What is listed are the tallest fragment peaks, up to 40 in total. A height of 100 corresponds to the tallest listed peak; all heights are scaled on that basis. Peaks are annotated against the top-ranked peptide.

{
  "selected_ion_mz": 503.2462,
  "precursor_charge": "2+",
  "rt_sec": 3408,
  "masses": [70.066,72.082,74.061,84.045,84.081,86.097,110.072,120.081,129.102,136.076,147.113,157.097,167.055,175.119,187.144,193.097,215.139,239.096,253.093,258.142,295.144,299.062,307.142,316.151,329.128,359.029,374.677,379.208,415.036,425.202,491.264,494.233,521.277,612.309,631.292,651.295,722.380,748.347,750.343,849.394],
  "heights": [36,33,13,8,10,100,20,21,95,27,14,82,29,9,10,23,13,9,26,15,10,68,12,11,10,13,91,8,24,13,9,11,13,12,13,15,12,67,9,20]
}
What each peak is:
ion	m/z
Imm-P	70.07
Imm-T	74.06
Imm-K-NH3	84.08
Imm-L/I	86.10
a1	129.10
y1	147.11
b1	157.10
b2	258.14
y2	307.14
PC(cam)A internal	329.13
y6^2	374.68
y7^2	425.20
y4	491.26
y5	651.30
y6	748.35
y7	849.39
Interpretation: (carb)-ITPC(cam)ALC(cam)K
Match confidence: firm
Modified residues: carbamylation on the N-terminus, carbamidomethylation on C4 and carbamidomethylation on C7; Chemical formula: C41H72N12O13S2; Theoretical neutral mass: 1004.4783 Da; Species: Homo sapiens; Stretches of unproven order: A5-L6

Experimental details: Sample: Homo sapiens. Recorded for this sample: strain: U2OS; treatment: hydroxyurea; time: 2 h; extract: His10-SUMO-2 conjugate purification (denaturing). Digestion protease: trypsin. Method used for fragmentation: HCD.